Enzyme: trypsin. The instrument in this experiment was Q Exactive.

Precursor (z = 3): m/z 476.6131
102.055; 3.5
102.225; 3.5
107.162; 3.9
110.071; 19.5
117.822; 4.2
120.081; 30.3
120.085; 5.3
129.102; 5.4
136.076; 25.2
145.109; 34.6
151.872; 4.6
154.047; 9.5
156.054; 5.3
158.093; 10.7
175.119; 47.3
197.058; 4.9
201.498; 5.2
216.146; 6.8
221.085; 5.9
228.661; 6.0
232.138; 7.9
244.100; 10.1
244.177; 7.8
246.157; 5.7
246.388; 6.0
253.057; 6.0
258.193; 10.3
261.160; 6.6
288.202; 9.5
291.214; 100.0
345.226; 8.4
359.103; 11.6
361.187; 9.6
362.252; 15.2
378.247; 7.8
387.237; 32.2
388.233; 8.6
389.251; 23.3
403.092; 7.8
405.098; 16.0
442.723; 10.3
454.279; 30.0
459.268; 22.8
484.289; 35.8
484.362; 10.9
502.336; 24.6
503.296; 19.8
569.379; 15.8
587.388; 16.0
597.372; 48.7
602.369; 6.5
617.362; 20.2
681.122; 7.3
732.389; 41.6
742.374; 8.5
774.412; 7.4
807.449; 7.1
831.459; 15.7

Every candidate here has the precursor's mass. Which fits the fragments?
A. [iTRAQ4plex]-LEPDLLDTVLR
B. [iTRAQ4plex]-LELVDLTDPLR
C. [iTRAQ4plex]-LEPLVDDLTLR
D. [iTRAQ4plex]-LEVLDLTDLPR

Choose C, [iTRAQ4plex]-LEPLVDDLTLR. Matches among the b and y ions: 5 for A, 4 for B, 11 for C and 3 for D.

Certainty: 99%
Matched peaks: 102.055 (imm E) | 145.109 (tag ion) | 158.093 (y_1-NH3) | 175.119 (y_1) | 258.193 (b_1) | 288.202 (y_2) | 387.237 (b_2) | 389.251 (y_3) | 484.289 (b_3) | 502.336 (y_4) | 569.379 (a_4) | 597.372 (b_4) | 617.362 (y_5) | 732.389 (y_6) | 831.459 (y_7)